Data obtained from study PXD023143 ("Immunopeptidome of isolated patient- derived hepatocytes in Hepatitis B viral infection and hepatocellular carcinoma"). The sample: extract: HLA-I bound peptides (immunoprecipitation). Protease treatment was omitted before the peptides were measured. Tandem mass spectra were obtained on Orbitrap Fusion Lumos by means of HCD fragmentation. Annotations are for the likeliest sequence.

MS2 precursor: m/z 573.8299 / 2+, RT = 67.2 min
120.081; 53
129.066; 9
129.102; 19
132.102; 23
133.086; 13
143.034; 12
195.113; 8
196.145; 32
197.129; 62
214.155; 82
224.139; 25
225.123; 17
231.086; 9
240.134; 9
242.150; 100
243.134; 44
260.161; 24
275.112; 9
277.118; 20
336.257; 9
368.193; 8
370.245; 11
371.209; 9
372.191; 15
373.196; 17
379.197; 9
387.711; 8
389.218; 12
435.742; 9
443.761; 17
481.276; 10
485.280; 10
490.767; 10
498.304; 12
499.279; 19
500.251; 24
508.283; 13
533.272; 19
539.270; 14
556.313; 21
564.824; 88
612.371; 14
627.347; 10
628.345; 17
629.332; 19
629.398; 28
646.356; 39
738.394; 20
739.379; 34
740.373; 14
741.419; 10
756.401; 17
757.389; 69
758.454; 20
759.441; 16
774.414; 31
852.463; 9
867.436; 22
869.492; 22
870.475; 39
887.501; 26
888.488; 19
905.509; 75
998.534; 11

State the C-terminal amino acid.
Leucine or isoleucine (L/I)

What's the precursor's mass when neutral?
That works out to 1145.645 Da: (m/z − 1.00728) × 2.

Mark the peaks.
F immonium 120.081 | y1 132.102 | a2 214.155 | b2-H2O 224.139 | b2-NH3 225.123 | b2 242.150 | y2-NH3 243.134 | y2 260.161 | internal-FE 277.118 | internal-KQL 370.245 | b3-H2O 371.209 | b3-NH3 372.191 | b6-NH3^2+ 379.197 | b6^2+ 387.711 | b3 389.218 | b7-NH3^2+ 435.742 | internal-KQLQ 498.304 | b8-H2O^2+ 499.279 | b4-H2O 500.251 | b8^2+ 508.283 | internal-FEKQ 533.272 | precursor-H2O^2+ 564.824 | y5-NH3 612.371 | b5-H2O 628.345 | b5-NH3 629.332 | y5 629.398 | b5 646.356 | y6-NH3 741.419 | b6-H2O 756.401 | b6-NH3 757.389 | b6 774.414 | b7-H2O 869.492 | b7-NH3 870.475 | b7 887.501 | y7-NH3 888.488 | y7 905.509 | b8-NH3 998.534

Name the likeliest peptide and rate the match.
QLFEKQLQL, probability 0.99

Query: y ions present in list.
y1, y2, y5 and y7.

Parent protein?
Tyrosine-protein phosphatase non-receptor type 12 (PTPN12, Q05209), residues 292 to 300.